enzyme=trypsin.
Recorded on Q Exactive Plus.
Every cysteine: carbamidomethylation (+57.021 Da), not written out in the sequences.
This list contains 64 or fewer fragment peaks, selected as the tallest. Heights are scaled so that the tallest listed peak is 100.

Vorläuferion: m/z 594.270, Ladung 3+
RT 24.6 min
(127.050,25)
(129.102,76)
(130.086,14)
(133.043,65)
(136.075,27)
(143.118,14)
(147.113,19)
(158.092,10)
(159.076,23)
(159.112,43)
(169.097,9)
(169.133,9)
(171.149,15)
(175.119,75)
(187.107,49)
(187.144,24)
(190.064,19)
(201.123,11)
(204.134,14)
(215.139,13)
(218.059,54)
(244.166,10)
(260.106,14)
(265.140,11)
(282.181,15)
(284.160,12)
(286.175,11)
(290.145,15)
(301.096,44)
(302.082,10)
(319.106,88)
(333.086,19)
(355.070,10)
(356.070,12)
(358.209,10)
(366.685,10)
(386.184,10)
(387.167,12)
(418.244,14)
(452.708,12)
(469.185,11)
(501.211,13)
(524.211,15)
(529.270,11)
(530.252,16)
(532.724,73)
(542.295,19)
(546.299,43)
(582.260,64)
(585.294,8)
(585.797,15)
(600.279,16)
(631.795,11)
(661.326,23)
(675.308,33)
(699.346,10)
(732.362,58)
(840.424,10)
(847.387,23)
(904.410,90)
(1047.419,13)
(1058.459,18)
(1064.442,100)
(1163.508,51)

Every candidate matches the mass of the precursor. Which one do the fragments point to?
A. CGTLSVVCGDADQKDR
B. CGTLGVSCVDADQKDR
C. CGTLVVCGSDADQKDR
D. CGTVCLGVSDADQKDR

Candidate A, CGTLSVVCGDADQKDR.

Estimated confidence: very high
Fragment annotation: a1 133.043, y1-NH3 158.092, int. GT 159.076, int. SV-CO 159.112, int. SV-H2O 169.097, y1 175.119, int. SV 187.107, int. TL-CO 187.144, a2 190.064, int. LS 201.123, int. TL 215.139, b2 218.059, int. VC 260.106, y4-NH3++ 265.140, int. SVV 286.175, y2 290.145, b3-H2O 301.096, b3 319.106, int. CGD 333.086, y6++ 366.685, y3 418.244, y8++ 452.708, b5-H2O 501.211, y9-NH3++ 524.211, y4-NH3 529.270, y9++ 532.724, y4 546.299, y10++ 582.260, b6-H2O 600.279, y11++ 631.795, y5 661.326, y12++ 675.308, b7-H2O 699.346, y6 732.362, y7 847.387, y8 904.410, y9-NH3 1047.419, y9 1064.442, y10 1163.508